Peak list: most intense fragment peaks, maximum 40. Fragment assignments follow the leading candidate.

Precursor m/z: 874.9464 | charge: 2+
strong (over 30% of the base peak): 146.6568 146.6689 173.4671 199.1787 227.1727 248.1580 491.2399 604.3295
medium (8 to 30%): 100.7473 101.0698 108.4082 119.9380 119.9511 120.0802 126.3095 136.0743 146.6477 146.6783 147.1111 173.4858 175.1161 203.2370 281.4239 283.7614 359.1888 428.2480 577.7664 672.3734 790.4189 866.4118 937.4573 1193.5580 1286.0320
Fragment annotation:
ion	m/z
immonium Q	101.07
y1	147.11
a2	199.18
b2	227.17
y2	248.16
y3-NH3	359.19
b4	428.25
y4	491.24
y5	604.33
y7	790.42
y8	937.46
y10	1193.56
Peptide matches:
1. ILNSQQQM(ox)SVLDQTK - 0.99
Modifications: oxidation on M8
Molecular formula: C72H125N21O27S
Matched intensity: 42%
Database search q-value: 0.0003
Measured neutral mass: 1747.878 Da

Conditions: The analysed material came from Labeo rohita. The sample: material: intestine tissue; treatment: vehicle (PBS injection); time: 48 hours post infection. Peptides were generated by digestion with trypsin. MS/MS on Orbitrap Fusion, fragmentation by HCD.